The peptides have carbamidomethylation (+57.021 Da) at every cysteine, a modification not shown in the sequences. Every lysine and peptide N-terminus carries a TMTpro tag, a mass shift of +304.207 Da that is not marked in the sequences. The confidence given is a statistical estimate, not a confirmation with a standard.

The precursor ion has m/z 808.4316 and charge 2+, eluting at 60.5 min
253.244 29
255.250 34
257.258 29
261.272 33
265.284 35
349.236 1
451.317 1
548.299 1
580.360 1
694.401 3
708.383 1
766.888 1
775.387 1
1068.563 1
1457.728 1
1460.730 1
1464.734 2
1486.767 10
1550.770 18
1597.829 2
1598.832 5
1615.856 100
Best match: QDCTLNEK [90%]
Mods: only the fixed ones
Elemental formula: C55[13C]14H116N14[15N]4O23S
Theoretical neutral mass: 1614.8533 Da
Mass error: -2.8 ppm
Backbone bonds with an ion: 4 of 7
Source protein: Phytanoyl-CoA dioxygenase, peroxisomal (Phyh, G3GVQ7)
Organism: Cricetulus griseus
Neutral mass: 1614.849 Da
Order taken from the database: Q1-D2, C3-L5
Peaks accounted for: 451.317 [y1], 548.299 [b2], 580.360 [y2], 694.401 [y3], 1068.563 [y6], 1615.856 [prec]

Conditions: The sample originates from Cricetulus griseus. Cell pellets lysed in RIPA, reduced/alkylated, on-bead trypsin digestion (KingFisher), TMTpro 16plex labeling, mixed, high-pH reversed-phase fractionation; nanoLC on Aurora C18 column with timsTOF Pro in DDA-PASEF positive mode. Recorded for this sample: run type: fraction series; strain: CHO-K1 GS; material: cells; extract: tryptic peptides, high pH reversed-phase fraction; fraction: fraction 2. Digestion enzyme: trypsin. The mass spectrometer used for acquisition was timsTOF Pro.